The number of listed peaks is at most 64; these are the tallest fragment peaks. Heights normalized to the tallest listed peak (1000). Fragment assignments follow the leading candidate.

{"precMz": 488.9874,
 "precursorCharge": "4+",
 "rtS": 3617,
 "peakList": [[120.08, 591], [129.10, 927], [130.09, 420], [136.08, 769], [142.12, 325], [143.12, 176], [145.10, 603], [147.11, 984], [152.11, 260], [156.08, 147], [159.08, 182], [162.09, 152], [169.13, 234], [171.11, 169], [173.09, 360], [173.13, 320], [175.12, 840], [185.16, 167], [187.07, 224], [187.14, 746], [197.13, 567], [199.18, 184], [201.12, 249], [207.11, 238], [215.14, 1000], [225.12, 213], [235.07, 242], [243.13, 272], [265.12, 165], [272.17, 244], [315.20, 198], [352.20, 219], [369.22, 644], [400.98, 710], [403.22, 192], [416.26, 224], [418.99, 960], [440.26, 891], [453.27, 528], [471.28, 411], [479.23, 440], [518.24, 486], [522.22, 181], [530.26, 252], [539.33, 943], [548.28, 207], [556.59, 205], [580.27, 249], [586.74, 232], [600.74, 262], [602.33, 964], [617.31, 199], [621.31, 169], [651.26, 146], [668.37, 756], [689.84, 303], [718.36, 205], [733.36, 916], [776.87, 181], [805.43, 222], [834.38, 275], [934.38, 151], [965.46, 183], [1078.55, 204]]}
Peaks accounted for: 215.14 b2 | 539.33 y5 | 440.26 y4 | 175.12 y1 | 136.08 imm. Y | 668.37 y6 | 187.14 a2 | 369.22 y3 | 145.10 internal TA-CO | 197.13 b2-H2O | 173.09 internal TA | 689.84 y11++ | 834.38 y14++ | 580.27 y15+++ | 272.17 y2 | 187.07 internal AD | 805.43 y7 | 352.20 y3-NH3 | 556.59 y14+++ | 1078.55 y9 | 403.22 y7++ | 965.46 y8 | 159.08 internal AD-CO | 776.87 y13++ | 143.12 internal VA-CO | 621.31 y10++ | 171.11 internal VA
Plausible peptides:
- LTADSSHYLC(cam)HEVAPPR, probability 0.99
Mods: carbamidomethylation on C10
Explained intensity: 46%
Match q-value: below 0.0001
Protein match: Non-receptor tyrosine-protein kinase TYK2 (TYK2, P29597)
Position in protein: 426-442
Species: Homo sapiens

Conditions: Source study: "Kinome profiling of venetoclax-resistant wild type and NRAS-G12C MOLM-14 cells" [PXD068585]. Species of origin: Homo sapiens. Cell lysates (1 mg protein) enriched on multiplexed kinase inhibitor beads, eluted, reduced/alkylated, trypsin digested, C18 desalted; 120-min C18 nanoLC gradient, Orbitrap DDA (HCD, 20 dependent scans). Recorded for this sample: strain: MOLM-14; material: cells; genotype: NRAS G12C; extract: multiplexed kinase inhibitor bead enrichment. Enzyme used for proteolysis: trypsin. Note that the data were acquired on Q Exactive HF with HCD fragmentation.